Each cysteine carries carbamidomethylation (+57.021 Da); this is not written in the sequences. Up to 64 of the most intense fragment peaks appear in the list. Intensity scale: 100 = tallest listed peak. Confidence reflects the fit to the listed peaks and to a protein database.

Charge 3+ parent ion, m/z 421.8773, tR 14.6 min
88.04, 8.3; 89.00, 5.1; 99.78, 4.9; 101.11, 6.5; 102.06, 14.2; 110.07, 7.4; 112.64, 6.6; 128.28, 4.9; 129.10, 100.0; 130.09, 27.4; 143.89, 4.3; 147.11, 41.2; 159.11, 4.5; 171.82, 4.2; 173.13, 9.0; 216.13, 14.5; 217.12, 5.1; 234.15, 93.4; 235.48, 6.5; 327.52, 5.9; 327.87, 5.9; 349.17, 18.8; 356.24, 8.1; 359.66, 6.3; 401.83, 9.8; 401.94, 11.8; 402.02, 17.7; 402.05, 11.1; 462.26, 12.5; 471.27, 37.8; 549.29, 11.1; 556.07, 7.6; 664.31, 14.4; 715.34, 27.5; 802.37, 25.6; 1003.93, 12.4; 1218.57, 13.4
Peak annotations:
y1	147.11
y2	234.15
y3	349.17
y4	462.26
y5	549.29
y6	664.31
b3	356.24
b4	471.27
b6	715.34
b7	802.37
y1-H2O	129.10
y1-NH3	130.09
y2-H2O	216.13
y2-NH3	217.12
Imm-D	88.04
Imm-K	101.11
Imm-E	102.06
Rank 1: RKADEDSLDSK
How sure: 99%
Modified residues: none; Molecular formula: C50H86N16O22; Calculated monoisotopic mass: 1262.6103 Da; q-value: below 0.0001

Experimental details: Species: Schistosoma mansoni. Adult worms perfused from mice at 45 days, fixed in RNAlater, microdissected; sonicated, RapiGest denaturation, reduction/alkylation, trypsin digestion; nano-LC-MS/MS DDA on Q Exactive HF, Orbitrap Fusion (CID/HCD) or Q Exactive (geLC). Recorded for this sample: material: esophageal fragment; time: adult, 45 days after mouse infection. Digestion enzyme: trypsin.